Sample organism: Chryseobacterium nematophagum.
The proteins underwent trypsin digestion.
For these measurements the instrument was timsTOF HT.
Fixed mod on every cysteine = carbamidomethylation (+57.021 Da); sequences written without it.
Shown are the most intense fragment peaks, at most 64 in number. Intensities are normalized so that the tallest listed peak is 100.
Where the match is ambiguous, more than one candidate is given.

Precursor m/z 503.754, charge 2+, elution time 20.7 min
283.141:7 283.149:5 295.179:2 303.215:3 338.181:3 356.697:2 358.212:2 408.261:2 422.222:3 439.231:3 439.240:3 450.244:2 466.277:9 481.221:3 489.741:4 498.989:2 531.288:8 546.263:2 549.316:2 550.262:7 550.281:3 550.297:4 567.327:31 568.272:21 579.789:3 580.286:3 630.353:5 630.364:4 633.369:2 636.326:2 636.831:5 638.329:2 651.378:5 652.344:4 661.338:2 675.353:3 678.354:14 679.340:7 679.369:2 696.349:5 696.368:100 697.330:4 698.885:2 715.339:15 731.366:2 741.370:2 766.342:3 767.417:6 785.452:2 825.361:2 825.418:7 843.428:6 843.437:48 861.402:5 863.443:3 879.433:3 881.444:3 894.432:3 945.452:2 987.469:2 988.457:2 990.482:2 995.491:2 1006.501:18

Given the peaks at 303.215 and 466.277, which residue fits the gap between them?
The gap is 163.062, which matches tyrosine (Y), residue mass 163.063.

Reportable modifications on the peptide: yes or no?
No, none to report.

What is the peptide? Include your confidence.
* YFETYRK (confidence 0.99)

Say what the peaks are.
303.215 is y2; 422.222 is y6^2; 466.277 is y3; 549.316 is y4-H2O; 550.262 is int ETYR; 550.297 is y4-NH3; 567.327 is y4; 678.354 is y5-H2O; 679.340 is y5-NH3; 696.368 is y5; 843.437 is y6; 1006.501 is precursor

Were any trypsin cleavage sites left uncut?
1, located after R6.

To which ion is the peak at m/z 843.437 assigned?
m/z 843.437 is labelled y6, which refers to the last 6 residues (FETYRK), charge 1+.

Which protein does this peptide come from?
NADH-quinone oxidoreductase subunit F (nuoF, A0A3M7TES4), residues 17 to 23.